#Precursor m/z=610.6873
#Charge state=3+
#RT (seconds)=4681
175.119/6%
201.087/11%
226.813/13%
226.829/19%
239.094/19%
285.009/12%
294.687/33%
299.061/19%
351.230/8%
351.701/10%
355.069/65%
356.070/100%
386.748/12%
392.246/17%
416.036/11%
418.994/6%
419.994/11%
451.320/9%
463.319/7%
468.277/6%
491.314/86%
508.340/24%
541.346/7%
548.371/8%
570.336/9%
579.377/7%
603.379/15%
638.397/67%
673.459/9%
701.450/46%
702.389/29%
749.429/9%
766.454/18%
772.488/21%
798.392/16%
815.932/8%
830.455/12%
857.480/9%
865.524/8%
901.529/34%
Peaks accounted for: {"b2": 491.314, "y6-CH4SO": 638.397, "b4": 701.450, "b6": 901.529, "y6": 702.389, "b5": 772.488, "y7-CH4SO": 766.454, "b1": 392.246, "y7": 830.455, "y6^2": 351.701, "a4": 673.459, "y8-CH4SO": 865.524, "y5-CH4SO": 541.346, "a2": 463.319, "y1": 175.119}
Possible identities: {"(+304.21)-SVPLAEVQPGM(+15.99)LLR": "99%"}
Modified residues: a TMTpro tag on the N-terminus and oxidation on M11
Chemical formula: C75[13C]7H141N19[15N]2O23S
Calculated monoisotopic mass: 1829.0405 Da
Precursor error: -0.3 ppm
Explained intensity: 45%
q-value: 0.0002
Precursor neutral mass: 1829.040 Da
Residues the ladder does not order: P3-L4, P9-L13

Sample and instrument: Proteins were digested with trypsin. Spectra were acquired on Orbitrap Fusion Lumos.